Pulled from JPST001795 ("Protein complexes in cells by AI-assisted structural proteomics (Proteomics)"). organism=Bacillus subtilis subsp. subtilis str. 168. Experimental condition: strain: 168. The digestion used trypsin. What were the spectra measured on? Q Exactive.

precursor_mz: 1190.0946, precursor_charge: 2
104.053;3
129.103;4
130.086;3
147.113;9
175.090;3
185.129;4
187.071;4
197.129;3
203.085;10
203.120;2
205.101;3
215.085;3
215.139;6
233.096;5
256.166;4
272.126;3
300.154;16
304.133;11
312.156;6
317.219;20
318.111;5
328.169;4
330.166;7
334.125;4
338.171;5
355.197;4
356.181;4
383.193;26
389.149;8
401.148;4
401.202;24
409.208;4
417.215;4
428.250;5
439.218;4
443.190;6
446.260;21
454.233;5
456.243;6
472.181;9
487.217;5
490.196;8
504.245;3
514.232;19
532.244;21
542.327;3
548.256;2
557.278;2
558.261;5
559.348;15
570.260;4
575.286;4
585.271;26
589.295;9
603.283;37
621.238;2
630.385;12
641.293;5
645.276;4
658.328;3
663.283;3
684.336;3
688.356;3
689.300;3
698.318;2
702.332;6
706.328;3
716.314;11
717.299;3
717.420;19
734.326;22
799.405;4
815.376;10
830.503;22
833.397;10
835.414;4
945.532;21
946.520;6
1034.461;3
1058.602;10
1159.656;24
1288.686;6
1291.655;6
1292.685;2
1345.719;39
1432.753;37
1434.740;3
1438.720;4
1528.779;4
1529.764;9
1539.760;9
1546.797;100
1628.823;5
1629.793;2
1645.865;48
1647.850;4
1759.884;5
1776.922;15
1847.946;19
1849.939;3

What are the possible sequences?
ADLTMAMVNSGETIDLSAIEGIK (near certain)

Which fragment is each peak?
147.113 y1 | 317.219 y3 | 446.260 y4 | 559.348 y5 | 630.385 y6 | 717.420 y7 | 830.503 y8 | 945.532 y9 | 1058.602 y10 | 1159.656 y11 | 1288.686 y12 | 1345.719 y13 | 1432.753 y14 | 1546.797 y15 | 1645.865 y16 | 1776.922 y17 | 1847.946 y18 | 187.071 b2 | 300.154 b3 | 401.202 b4 | 532.244 b5 | 603.283 b6 | 734.326 b7 | 833.397 b8 | 1034.461 b10 | 129.103 y1-H2O | 130.086 y1-NH3 | 428.250 y4-H2O | 542.327 y5-NH3 | 1528.779 y15-H2O | 1529.764 y15-NH3 | 1628.823 y16-NH3 | 1759.884 y17-NH3 | 383.193 b4-H2O | 514.232 b5-H2O | 585.271 b6-H2O | 716.314 b7-H2O | 815.376 b8-H2O | 504.245 a5 | 575.286 a6 | 706.328 a7 | 175.090 MA-CO internal | 185.129 AI internal | 197.129 LT-H2O internal | 203.085 MA internal | 205.101 TM-CO internal | 215.085 TM-H2O internal | 215.139 LT internal | 233.096 TM internal | 304.133 TMA internal | 312.156 DLT-H2O internal | 330.166 DLT internal | 334.125 MAM internal | 417.215 LTMA internal | 104.053 Imm-M

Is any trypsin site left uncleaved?
No, none.

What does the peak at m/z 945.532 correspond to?
The peak at m/z 945.532 is y9: the last 9 residues (DLSAIEGIK), charge 1+.

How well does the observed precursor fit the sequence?
Theoretical m/z 1190.0927; mass error +1.6 ppm.

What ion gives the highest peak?
mz=1546.797; ion=y15; description=the last 15 residues (NSGETIDLSAIEGIK), charge 1+